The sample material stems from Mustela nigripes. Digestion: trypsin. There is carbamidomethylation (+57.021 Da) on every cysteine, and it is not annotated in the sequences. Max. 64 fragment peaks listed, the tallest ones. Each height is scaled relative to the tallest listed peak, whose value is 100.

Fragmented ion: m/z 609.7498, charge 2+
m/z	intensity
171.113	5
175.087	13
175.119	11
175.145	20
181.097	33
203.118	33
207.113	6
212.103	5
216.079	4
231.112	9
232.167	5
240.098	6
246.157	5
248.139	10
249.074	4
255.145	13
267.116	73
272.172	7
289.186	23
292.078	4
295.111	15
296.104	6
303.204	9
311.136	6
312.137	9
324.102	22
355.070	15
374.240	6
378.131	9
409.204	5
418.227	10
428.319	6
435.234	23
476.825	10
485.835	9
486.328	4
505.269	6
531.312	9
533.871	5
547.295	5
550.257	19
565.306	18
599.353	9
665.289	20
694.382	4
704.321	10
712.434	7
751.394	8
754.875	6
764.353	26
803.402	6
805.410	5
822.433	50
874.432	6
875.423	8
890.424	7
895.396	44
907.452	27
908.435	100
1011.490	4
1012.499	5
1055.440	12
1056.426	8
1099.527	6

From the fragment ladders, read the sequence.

Precursor (2+) at m/z 609.7498: neutral mass 1217.485 Da.

The y ladder begins at 19.018 (water plus a proton) and is read from the C-terminus:
y1 175.119: +156.101 = R
y2 272.172: +97.053 = P
y3 435.234: +163.062 = Y
y4 550.257: +115.023 = D
y5 665.289: +115.032 = D
y6 764.353: +99.064 = V
y7 895.396: +131.043 = M
y8 1055.440: +160.044 = C(+57.02)
From the last y ion to the whole peptide (MH+): 163.05 = Y

Result: YCMVDDYPR, 1217.485 Da (calculated).

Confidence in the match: secure
Marked peaks: {"y1": 175.119, "y2-NH3": 255.145, "y2": 272.172, "a2": 296.104, "b2": 324.102, "y3": 435.234, "y4": 550.257, "y5": 665.289, "y6": 764.353, "y7": 895.396, "y8": 1055.440}